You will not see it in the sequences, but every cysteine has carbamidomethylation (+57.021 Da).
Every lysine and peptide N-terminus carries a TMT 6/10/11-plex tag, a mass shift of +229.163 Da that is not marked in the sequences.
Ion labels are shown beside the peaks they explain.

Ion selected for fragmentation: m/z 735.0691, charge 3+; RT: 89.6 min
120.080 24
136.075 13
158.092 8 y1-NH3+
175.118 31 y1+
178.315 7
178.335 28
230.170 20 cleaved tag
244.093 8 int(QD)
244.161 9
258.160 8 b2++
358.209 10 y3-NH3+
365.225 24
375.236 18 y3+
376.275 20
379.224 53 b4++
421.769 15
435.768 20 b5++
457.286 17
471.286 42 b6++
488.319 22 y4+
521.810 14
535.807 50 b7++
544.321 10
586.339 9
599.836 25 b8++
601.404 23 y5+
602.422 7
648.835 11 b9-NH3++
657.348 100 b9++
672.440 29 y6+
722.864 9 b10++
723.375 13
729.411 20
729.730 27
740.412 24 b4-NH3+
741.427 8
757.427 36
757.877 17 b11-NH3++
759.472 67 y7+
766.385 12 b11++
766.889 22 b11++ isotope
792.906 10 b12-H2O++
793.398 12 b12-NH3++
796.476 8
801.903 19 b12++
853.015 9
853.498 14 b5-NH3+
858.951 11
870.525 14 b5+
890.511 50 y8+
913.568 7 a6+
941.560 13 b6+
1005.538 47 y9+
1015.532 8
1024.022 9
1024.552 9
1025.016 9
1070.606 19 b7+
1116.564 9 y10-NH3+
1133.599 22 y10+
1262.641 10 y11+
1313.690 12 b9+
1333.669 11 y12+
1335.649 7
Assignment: REIEIAEQDMSALISLR
Match confidence: very high
Next best: none in contention
Mods: only the fixed ones | Elemental formula: C91[13C]4H164N25[15N]O31S | Calculated mass: 2202.1881 Da | Error: -1.2 ppm | Matched intensity: 71% | Observed mass: 2202.185 Da | Order not fixed by the main ion series: R1-E2, I3-E4, S15-L16

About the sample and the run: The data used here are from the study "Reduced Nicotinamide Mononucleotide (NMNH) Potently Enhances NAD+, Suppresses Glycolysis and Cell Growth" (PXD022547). Derived from Homo sapiens. Proteolysis: trypsin. Run on Orbitrap Fusion Lumos, fragmented with HCD.